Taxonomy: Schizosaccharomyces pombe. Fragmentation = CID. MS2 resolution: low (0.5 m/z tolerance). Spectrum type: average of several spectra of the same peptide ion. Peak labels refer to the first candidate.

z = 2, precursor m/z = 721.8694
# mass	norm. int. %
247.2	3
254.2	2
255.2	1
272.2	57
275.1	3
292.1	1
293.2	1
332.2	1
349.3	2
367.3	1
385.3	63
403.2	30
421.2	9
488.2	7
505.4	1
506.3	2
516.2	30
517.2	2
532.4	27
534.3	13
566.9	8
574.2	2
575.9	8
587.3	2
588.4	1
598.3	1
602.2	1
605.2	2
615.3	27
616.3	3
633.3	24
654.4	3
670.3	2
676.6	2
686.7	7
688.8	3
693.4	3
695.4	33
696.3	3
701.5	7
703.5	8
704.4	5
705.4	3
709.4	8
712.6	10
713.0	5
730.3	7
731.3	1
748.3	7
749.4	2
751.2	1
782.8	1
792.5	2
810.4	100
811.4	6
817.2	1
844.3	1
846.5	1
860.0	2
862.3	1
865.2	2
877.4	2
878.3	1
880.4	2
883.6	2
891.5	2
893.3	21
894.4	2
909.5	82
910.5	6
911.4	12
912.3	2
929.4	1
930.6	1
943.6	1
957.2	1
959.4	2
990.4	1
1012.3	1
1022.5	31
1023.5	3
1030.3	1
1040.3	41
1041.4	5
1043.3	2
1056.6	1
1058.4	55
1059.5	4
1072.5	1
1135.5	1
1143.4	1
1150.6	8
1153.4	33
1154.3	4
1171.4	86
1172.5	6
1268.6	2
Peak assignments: 254.2 = y_2-H2O, 272.2 = y_2, 275.1 = b_2-H2O, 385.3 = y_3, 403.2 = b_3-H2O, 421.2 = b_3, 516.2 = b_4-H2O, 532.4 = y_4, 534.3 = b_4, 566.9 = y_9-H2O++, 575.9 = y_9++, 615.3 = b_5-H2O, 633.3 = b_5, 695.4 = y_5, 696.3 = y_5 isotope, 712.6 = p-H2O++, 730.3 = b_6-H2O, 748.3 = b_6, 749.4 = b_6 isotope, 810.4 = y_6, 811.4 = y_6 isotope, 893.3 = b_7-H2O, 909.5 = y_7, 910.5 = y_7 isotope, 911.4 = b_7, 912.3 = b_7 isotope, 1022.5 = y_8, 1023.5 = y_8 isotope, 1058.4 = b_8, 1059.5 = b_8 isotope, 1150.6 = y_9
Peptide candidates:
* EYQIVDYFLPR (99%)
Modified residues: none
Formula: C69H99N15O19
Calculated monoisotopic mass: 1441.7242 Da
Protein: Small ribosomal subunit protein uS5 (rps2, O74892)
Residues: 64-74